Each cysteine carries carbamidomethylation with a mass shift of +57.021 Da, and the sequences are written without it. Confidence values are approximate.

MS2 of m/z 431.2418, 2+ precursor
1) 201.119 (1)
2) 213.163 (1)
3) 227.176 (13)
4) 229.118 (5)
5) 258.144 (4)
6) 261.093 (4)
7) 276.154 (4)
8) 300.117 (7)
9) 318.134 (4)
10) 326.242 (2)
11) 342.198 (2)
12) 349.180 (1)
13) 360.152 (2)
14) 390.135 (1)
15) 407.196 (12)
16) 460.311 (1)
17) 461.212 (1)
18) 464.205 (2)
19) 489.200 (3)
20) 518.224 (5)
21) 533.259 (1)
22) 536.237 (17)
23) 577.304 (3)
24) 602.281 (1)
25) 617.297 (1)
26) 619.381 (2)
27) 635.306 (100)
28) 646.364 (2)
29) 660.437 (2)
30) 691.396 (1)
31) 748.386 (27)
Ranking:
1. LLVEMEK	0.99
Modified residues: none | Calculated monoisotopic mass: 860.4677 Da | Precursor mass error: +1.5 ppm | Intensity explained: 83% | Order taken from the database: E6-K7
Peaks accounted for:
1) 201.119 (1) unassigned
2) 213.163 (1) unassigned
3) 227.176 (13) b(2)
4) 229.118 (5) int VE
5) 258.144 (4) y(2)-H2O
6) 261.093 (4) unassigned
7) 276.154 (4) y(2)
8) 300.117 (7) unassigned
9) 318.134 (4) unassigned
10) 326.242 (2) b(3)
11) 342.198 (2) unassigned
12) 349.180 (1) unassigned
13) 360.152 (2) unassigned
14) 390.135 (1) int EME
15) 407.196 (12) y(3)
16) 460.311 (1) unassigned
17) 461.212 (1) unassigned
18) 464.205 (2) unassigned
19) 489.200 (3) int VEME
20) 518.224 (5) y(4)-H2O
21) 533.259 (1) unassigned
22) 536.237 (17) y(4)
23) 577.304 (3) unassigned
24) 602.281 (1) unassigned
25) 617.297 (1) y(5)-H2O
26) 619.381 (2) unassigned
27) 635.306 (100) y(5)
28) 646.364 (2) unassigned
29) 660.437 (2) unassigned
30) 691.396 (1) unassigned
31) 748.386 (27) y(6)

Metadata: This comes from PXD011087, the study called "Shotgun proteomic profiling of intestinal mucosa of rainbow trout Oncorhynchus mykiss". The origin of the sample is Oncorhynchus mykiss. Posterior intestinal mucosa scraped, pooled from 3 fish, lysed in urea/thiourea/CHAPS buffer, FASP digestion with trypsin/Lys-C, iRT peptides spiked; microflow C18 LC on TripleTOF 5600+, information-dependent acquisition (Top-40) for library, SWATH for quantification. Sample conditions: material: posterior intestinal mucosa; treatment: Yersinia ruckeri biotype 2 (A7959-11) bath exposure; time: 3 days post exposure; extract: FASP tryptic digest. Enzyme: trypsin. Instrument used: TripleTOF 5600.